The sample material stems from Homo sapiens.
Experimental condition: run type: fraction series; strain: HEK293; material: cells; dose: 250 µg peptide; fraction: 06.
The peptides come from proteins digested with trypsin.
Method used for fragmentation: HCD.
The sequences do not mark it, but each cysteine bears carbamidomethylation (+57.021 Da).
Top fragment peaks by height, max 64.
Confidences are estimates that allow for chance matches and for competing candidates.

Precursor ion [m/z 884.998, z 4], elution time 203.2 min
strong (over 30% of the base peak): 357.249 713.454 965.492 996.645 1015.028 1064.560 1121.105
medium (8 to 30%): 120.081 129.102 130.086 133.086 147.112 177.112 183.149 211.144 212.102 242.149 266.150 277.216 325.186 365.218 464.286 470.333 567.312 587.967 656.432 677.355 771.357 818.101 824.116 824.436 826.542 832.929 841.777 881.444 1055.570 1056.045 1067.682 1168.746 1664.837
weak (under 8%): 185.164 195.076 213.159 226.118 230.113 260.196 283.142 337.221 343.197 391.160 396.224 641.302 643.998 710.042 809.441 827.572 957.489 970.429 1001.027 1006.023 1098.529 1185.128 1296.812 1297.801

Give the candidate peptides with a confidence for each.
FENIHTNNKPGLLGEPPAVVLQTALGIGSVLPLK
Estimated probability: 99%

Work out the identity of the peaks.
[(147.11, "y1"), (260.20, "y2"), (357.25, "y3"), (470.33, "y4"), (656.43, "y6"), (713.45, "y7"), (826.54, "y8"), (996.65, "y10"), (1067.68, "y11"), (391.16, "b3"), (641.30, "b5"), (970.43, "b8"), (1098.53, "b9"), (1664.84, "b15"), (832.93, "b15^2"), (881.44, "b16^2"), (587.97, "b16^3"), (965.49, "b18^2"), (644.00, "b18^3"), (1015.03, "b19^2"), (1064.56, "b20^2"), (710.04, "b20^3"), (1121.11, "b21^2"), (1185.13, "b22^2"), (129.10, "y1-18"), (130.09, "y1-17"), (1006.02, "b19-18^2"), (1056.05, "b20-17^2"), (183.15, "int LP-28"), (185.16, "int VL-28"), (211.14, "int LP"), (212.10, "int QT-18"), (213.16, "int VL"), (230.11, "int QT"), (242.15, "int LQ"), (266.15, "int PPA"), (325.19, "int LQT-18"), (343.20, "int LQT"), (365.22, "int PPAV"), (464.29, "int PPAVV"), (567.31, "int PGLLGE"), (120.08, "imm(F)")]

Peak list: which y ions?
y1, y2, y3, y4, y6, y7, y8, y10 and y11.